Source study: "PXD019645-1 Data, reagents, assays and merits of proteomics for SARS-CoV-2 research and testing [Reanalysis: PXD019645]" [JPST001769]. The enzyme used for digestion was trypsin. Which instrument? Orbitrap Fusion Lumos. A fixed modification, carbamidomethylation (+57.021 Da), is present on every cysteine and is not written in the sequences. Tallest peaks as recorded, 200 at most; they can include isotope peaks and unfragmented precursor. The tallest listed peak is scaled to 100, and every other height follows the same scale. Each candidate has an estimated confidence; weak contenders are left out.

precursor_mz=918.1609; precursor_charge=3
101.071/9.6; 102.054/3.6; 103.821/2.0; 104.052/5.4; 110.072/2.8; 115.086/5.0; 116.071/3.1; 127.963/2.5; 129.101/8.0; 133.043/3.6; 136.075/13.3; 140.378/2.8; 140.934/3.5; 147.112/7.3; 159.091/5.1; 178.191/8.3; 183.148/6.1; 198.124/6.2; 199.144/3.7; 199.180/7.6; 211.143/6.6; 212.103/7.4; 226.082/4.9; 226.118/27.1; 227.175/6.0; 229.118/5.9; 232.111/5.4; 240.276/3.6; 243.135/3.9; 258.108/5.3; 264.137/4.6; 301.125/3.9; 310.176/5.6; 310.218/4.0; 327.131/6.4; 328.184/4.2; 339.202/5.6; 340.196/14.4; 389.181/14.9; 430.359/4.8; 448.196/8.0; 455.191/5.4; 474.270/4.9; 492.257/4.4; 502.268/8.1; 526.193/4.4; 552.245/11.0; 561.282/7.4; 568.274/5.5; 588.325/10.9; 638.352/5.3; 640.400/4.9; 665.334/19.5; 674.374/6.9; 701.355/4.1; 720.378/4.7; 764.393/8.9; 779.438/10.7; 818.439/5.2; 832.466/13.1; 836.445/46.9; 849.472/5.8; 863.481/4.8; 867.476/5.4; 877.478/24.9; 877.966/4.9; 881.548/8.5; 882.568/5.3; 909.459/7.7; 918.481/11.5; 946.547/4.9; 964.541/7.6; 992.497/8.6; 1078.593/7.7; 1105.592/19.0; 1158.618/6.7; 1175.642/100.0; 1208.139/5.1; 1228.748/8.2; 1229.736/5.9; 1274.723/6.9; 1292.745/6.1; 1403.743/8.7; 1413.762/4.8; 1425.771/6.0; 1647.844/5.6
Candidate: LPQYYIVVEMLEVPNKPTQLSYK
Reliability: high
Modified residues: none
Formula: C129H202N28O36S
Precursor mass error: +1.9 ppm
Intensity explained: 65%
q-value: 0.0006
Precursor neutral mass: 2751.461 Da
Peak assignments: 147.112 [y1], 310.176 [y2], 638.352 [y5], 836.445 [y7], 964.541 [y8], 1078.593 [y9], 1175.642 [y10], 588.325 [y10²⁺], 1274.723 [y11], 1403.743 [y12], 211.143 [b2], 339.202 [b3], 502.268 [b4], 665.334 [b5], 877.478 [b7], 1105.592 [b9], 129.101 [y1-H2O], 818.439 [y7-H2O], 946.547 [y8-H2O], 474.270 [y8-NH3²⁺], 1158.618 [y10-NH3], 183.148 [a2], 198.124 [int. PQ-CO], 199.144 [int. VV], 212.103 [int. PN], 226.118 [int. PQ], 229.118 [int. VE], 243.135 [int. LE], 327.131 [int. YY], 328.184 [int. VVE], 340.196 [int. PNK], 389.181 [int. PQY], 455.191 [int. QYY], 552.245 [int. PQYY], 568.274 [int. QYYI], 764.393 [int. PQYYIV], 101.071 [imm Q], 102.054 [imm E], 104.052 [imm M], 136.075 [imm Y]